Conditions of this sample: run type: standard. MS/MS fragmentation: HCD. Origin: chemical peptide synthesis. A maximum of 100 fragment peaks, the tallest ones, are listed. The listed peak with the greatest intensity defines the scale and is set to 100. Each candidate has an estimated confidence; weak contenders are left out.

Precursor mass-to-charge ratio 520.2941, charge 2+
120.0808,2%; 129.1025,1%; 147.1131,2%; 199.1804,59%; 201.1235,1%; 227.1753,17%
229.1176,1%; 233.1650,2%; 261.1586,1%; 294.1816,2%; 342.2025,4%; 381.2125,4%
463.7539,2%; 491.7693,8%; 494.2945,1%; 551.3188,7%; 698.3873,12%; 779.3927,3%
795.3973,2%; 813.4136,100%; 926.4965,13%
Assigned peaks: 120.08 (imm(F)); 129.10 (y(1)-H2O); 147.11 (y(1)); 199.18 (a(2)); 201.12 (internal LS); 227.18 (b(2)); 229.12 (internal ID); 294.18 (y(2)); 342.20 (b(3)); 381.21 (y(3)); 463.75 (y(8)²⁺); 494.29 (y(4)); 551.32 (y(5)); 698.39 (y(6)); 795.40 (y(7)-H2O); 813.41 (y(7)); 926.50 (y(8))
Candidates:
- LIDFGLSFK	0.99
Calculated mass: 1038.5750 Da
Mass error: -1.3 ppm
Explained intensity: 95%
Bond coverage: 8 of 8
Observed mass: 1038.574 Da
Order not fixed by the main ion series: none